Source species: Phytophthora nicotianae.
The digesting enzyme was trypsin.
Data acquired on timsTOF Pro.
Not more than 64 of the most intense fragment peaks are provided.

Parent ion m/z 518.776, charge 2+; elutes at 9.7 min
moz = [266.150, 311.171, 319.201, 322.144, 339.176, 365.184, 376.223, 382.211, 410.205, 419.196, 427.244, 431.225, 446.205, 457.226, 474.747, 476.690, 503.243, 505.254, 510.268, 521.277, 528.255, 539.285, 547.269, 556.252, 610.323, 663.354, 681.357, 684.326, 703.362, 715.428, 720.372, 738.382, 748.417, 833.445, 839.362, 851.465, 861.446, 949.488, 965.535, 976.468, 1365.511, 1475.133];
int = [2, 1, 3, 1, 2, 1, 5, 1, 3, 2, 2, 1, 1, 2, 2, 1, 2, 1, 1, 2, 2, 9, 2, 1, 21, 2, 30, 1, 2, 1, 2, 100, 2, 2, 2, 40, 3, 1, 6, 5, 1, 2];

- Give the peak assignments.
  319.201 = y3 +TAK | 376.223 = y4 +G | 539.285 = y5 +Y | 610.323 = y6 +A | 681.357 = y7 +A | 738.382 = y8 +G | 851.465 = y9 +L | 521.277 = y5-H2O | 663.354 = y7-H2O | 720.372 = y8-H2O | 833.445 = y9-H2O | 474.747 = y10-NH3++ | 410.205 = b5-NH3 | 510.268 = precursor-NH3++ | 322.144 = int(YGT)

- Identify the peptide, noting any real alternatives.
  #1 ANLGAAYGTAK (0.99)

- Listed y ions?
  y3, y4, y5, y6, y7, y8 and y9.

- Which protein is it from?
  V-type proton ATPase proteolipid subunit (AM587_10011802, W2LAN8), residues 29 to 39 (other genes whose proteins hold it: 4).

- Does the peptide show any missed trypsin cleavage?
  Missed cleavages: none.

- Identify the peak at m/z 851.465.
  It is y9 at m/z 851.465: the last 9 residues (LGAAYGTAK), charge 1+.